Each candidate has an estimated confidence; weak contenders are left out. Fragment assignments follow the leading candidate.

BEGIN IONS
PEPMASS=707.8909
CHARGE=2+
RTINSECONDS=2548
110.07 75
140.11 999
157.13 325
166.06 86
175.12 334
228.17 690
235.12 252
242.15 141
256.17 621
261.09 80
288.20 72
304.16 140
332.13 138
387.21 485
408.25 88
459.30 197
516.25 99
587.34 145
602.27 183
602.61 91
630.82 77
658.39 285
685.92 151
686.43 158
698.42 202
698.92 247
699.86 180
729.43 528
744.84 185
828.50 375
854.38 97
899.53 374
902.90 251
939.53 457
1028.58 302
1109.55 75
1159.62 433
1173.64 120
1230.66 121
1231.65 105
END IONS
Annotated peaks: 228.17 = a2; 256.17 = b2; 729.43 = y7; 387.21 = b3; 1159.62 = y11; 828.50 = y8; 899.53 = y9; 157.13 = a1; 1028.58 = y10; 658.39 = y6; 459.30 = y4; 242.15 = internal-GK(+56.03); 332.13 = internal-AME; 1230.66 = y12; 516.25 = b4; 261.09 = internal-ME
Shortlist:
  K(+56.03)AMEAVAAQGK(+56.03)AK 75%
  K(+56.03)AMEAVAAQGKAK(+56.03) 10%
Neutral mass: 1413.767 Da

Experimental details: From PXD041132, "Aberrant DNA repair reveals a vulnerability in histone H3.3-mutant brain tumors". Biological source: Homo sapiens. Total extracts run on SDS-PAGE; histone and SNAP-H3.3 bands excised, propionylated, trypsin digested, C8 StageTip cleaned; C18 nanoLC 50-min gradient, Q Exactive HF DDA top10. Sample details: strain: U2OS; material: cells (histone gel bands from total extract). Protease used: trypsin. Instrument: Q Exactive HF (fragmentation by HCD).